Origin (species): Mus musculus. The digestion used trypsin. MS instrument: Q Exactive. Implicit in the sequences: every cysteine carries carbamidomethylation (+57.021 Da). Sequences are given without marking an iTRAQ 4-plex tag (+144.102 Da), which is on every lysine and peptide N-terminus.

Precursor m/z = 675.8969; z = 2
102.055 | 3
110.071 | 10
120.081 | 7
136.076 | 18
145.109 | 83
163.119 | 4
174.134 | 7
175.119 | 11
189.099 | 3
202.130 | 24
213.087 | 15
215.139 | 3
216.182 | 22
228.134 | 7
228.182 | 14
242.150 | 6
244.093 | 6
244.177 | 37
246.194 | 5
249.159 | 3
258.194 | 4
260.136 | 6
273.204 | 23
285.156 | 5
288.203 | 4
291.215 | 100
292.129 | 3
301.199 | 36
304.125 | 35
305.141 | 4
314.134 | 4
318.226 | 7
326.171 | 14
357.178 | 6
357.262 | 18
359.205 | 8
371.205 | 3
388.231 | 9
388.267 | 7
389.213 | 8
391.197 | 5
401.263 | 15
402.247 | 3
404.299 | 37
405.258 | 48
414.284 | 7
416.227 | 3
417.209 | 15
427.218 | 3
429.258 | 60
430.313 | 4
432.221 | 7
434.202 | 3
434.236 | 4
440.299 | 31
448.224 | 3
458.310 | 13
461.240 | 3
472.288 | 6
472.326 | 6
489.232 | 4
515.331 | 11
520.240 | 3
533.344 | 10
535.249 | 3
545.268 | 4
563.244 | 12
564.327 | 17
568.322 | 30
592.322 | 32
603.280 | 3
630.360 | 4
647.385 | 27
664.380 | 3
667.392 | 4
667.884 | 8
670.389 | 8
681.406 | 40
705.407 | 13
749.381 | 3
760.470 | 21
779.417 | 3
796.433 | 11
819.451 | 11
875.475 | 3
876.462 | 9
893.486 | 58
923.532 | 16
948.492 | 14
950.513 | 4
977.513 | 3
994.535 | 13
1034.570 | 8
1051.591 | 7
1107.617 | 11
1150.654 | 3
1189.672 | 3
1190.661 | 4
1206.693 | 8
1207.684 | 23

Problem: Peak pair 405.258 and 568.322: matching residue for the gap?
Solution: Measured gap 163.064 versus residue mass 163.063: a match to tyrosine (Y).

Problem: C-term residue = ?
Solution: K, lysine.

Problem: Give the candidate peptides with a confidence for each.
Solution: VLTPDLYNK [near certain]

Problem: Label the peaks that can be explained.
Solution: y1 (291.22), intact tag (145.11), y6 (893.49), y2 (405.26), y4 (681.41), b1 (244.18), b3-H2O (440.30), y3 (568.32), y1-H2O (273.20), a1 (216.18), imm(Y) (136.08), b2 (357.26), int. PDL (326.17), b3 (458.31), y7 (994.54), y5 (796.43), y8 (1107.62), y2-NH3 (388.23), y6-NH3 (876.46), b5 (670.39), int. LYN (391.20), int. TPD (314.13), a3 (430.31), int. PDLY (489.23), y6-H2O (875.48), y4-NH3 (664.38), y7-NH3 (977.51), int. LTPD (427.22), int. PDLYN (603.28)

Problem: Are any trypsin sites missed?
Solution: Zero.

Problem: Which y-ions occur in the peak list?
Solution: y1, y2, y3, y4, y5, y6, y7 and y8.

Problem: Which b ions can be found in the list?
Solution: b1, b2, b3 and b5.